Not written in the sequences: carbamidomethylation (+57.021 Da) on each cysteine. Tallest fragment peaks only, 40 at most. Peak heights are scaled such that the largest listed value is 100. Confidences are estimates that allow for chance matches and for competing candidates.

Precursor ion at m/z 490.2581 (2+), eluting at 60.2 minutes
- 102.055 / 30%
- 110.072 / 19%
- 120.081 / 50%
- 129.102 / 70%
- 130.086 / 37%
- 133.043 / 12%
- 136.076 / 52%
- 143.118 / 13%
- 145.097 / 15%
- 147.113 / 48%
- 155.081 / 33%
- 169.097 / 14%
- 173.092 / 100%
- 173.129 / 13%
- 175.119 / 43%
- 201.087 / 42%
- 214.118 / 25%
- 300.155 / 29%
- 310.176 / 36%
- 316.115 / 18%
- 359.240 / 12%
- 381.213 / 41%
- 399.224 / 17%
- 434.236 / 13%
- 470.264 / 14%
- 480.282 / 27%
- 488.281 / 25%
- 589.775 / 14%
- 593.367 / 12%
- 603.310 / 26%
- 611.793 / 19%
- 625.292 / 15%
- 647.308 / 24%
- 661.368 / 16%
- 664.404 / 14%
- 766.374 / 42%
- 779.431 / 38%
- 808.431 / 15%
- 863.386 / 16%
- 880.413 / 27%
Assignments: a2 (173.092), y1-H2O (129.102), Y immonium (136.076), y1 (147.113), b2 (201.087), y3 (381.213), y7 (779.431), y1-NH3 (130.086), y2 (310.176), E immonium (102.055), internal-DAL (300.155), y4 (480.282), b3 (316.115), internal-DALV (399.224), y6 (664.404), y5 (593.367)
Suggested sequence: AEDALVAYK [near certain]
Mods: none
Error: -0.6 ppm
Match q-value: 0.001
From protein: 14-3-3 protein epsilon (DPMN_015430, A0A9D4NB14)
Residues: 145-153
Neutral mass: 978.502 Da
Specificity: one end was not made by the enzyme
Residues whose order the peaks leave open: A1-E2

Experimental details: In terms of species, the sample is from Dreissena rostriformis bugensis. Recorded for this sample: material: digestive gland. Proteins were digested with trypsin. MS/MS acquired on Q Exactive HF-X.